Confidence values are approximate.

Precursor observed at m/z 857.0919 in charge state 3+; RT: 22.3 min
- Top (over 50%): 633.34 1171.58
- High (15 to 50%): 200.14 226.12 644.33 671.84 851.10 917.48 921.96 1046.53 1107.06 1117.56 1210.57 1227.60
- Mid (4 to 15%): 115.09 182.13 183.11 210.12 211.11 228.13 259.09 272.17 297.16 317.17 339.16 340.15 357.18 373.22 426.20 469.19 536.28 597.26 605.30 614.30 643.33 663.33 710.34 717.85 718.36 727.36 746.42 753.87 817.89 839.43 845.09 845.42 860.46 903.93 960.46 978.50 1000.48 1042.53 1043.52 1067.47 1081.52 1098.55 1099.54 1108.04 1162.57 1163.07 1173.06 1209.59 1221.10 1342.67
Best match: QVEEQIGRGTEPQAEGNIPYTPR
Match confidence: very high, 99%
Modified residues: none
Precursor mass error: -1.2 ppm
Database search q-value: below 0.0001
Organism: Akkermansia muciniphila
Explained peaks: a2 (200.14) | b2-H2O (210.12) | b2-NH3 (211.11) | internal-PQ (226.12) | b2 (228.13) | internal-EE (259.09) | y2 (272.17) | internal-PQA (297.16) | y5^2+ (317.17) | b3-H2O (339.16) | b3-NH3 (340.15) | b3 (357.18) | y3 (373.22) | internal-EPQA (426.20) | b4-NH3 (469.19) | y4 (536.28) | b11-H2O^2+ (605.30) | b11^2+ (614.30) | y5 (633.34) | y12-NH3^2+ (663.33) | y12^2+ (671.84) | b13-H2O^2+ (717.85) | b6 (727.36) | y6 (746.42) | b14-NH3^2+ (753.87) | b15-H2O^2+ (817.89) | precursor-H2O^3+ (851.10) | y7 (860.46) | y8 (917.48) | y17^2+ (921.96) | b18-NH3^2+ (960.46) | y18^2+ (978.50) | y19^2+ (1042.53) | y9 (1046.53) | b10-NH3 (1081.52) | b10 (1098.55) | y20^2+ (1107.06) | y10 (1117.56) | y21-H2O^2+ (1162.57) | y21-NH3^2+ (1163.07) | y21^2+ (1171.58) | b11-H2O (1209.59) | b11-NH3 (1210.57) | y22^2+ (1221.10) | b11 (1227.60) | y12 (1342.67)

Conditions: In terms of species, the sample is from Akkermansia muciniphila ATCC BAA-835. The sample: strain: MucT (ATCC BAA-835); material: cells; medium: basal medium; treatment: vehicle control; time: 12 h. Proteolysis: trypsin. Which instrument and fragmentation? Orbitrap Exploris 480 and HCD.